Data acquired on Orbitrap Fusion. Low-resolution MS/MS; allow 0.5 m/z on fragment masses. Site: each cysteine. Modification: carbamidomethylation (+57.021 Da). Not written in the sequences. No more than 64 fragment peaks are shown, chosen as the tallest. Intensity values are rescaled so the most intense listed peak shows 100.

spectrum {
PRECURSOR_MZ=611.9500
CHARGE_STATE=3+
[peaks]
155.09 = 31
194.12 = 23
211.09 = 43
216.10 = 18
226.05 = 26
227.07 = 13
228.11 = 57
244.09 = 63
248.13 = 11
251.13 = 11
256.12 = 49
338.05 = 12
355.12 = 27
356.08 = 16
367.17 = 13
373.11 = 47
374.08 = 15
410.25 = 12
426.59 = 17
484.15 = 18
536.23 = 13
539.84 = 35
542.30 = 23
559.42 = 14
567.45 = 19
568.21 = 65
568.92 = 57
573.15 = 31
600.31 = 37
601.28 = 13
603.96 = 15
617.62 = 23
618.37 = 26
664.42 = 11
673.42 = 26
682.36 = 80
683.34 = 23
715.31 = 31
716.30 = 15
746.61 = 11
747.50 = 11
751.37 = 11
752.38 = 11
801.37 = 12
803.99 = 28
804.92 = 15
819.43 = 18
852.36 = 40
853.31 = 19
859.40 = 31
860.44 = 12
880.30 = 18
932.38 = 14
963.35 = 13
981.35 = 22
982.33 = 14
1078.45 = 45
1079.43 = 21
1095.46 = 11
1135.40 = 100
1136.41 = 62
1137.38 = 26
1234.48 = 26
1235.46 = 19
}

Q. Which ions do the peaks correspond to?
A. 1135.40: y10, 682.36: y12(2+), 568.21: y10(2+), 1136.41: y10+i, 228.11: b2, 256.12: y2, 1078.45: y9, 211.09: b2-NH3, 852.36: y7, 600.31: y5, 539.84: y9(2+), 715.31: y6, 155.09: y1, 803.99: y14(2+), 1234.48: b11 or y11, 673.42: y12-H2O(2+), 617.62: y11(2+) or b11(2+), 981.35: y8, 1079.43: y9+i, 716.30: y6+i, 559.42: y10-H2O(2+), 536.23: y14(3+), 367.17: y3-H2O, 601.28: y5+i, 963.35: y8-H2O

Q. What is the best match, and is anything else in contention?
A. VQNEEVGPEHDSQETK[+8.0142] (very high, 99%)

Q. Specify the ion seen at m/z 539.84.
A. You are looking at y9(2+) at m/z 539.84, which corresponds to the last 9 residues (PEHDSQETK), charge 2+.

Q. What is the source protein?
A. CapZ-interacting protein (RCSD1, Q6JBY9), residues 322 to 337.

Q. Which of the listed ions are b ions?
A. b2.

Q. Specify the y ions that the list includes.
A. y1, y2, y5, y6, y7, y8, y9, y10, y12 and y14.